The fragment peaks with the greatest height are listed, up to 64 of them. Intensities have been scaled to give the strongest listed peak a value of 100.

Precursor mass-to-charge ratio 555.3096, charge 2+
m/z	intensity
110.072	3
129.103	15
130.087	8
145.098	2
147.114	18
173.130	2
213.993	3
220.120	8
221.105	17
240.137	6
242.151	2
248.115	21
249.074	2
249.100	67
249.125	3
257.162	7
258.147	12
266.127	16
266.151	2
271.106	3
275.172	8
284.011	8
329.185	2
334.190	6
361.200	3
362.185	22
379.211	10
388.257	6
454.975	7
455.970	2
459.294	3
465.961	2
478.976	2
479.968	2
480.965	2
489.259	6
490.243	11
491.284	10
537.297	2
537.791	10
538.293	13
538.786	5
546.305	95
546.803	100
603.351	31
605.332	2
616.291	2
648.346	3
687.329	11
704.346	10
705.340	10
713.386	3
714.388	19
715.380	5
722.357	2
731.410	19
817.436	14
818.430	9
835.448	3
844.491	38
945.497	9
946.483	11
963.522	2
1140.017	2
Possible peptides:
* QHLQGSALQK - secure, 99%
Elemental formula: C47H80N16O15
Bond coverage: 8 of 9
Protein: Coiled-coil domain-containing protein 22 (CCDC22, O60826)
Position in protein: 153-162
Species: Homo sapiens
Observed mass: 1108.605 Da
Peak assignments: 110.072 -> immonium H, 129.103 -> y1-H2O, 130.087 -> y1-NH3, 147.114 -> y1, 242.151 -> internal-LQ, 248.115 -> b2-H2O, 249.100 -> b2-NH3, 257.162 -> y2-H2O, 258.147 -> y2-NH3, 266.127 -> b2, 275.172 -> y2, 329.185 -> internal-GSAL, 361.200 -> b3-H2O, 362.185 -> b3-NH3, 379.211 -> b3, 388.257 -> y3, 459.294 -> y4, 489.259 -> b4-H2O, 490.243 -> b4-NH3, 491.284 -> y9^2, 546.305 -> parent-H2O^2, 546.803 -> parent-NH3^2, 603.351 -> y6, 704.346 -> b7-H2O, 705.340 -> b7-NH3, 713.386 -> y7-H2O, 714.388 -> y7-NH3, 722.357 -> b7, 731.410 -> y7, 817.436 -> b8-H2O, 818.430 -> b8-NH3, 835.448 -> b8, 844.491 -> y8, 945.497 -> b9-H2O, 946.483 -> b9-NH3, 963.522 -> b9

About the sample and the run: Sample organism: Homo sapiens. The data were collected using HCD fragmentation.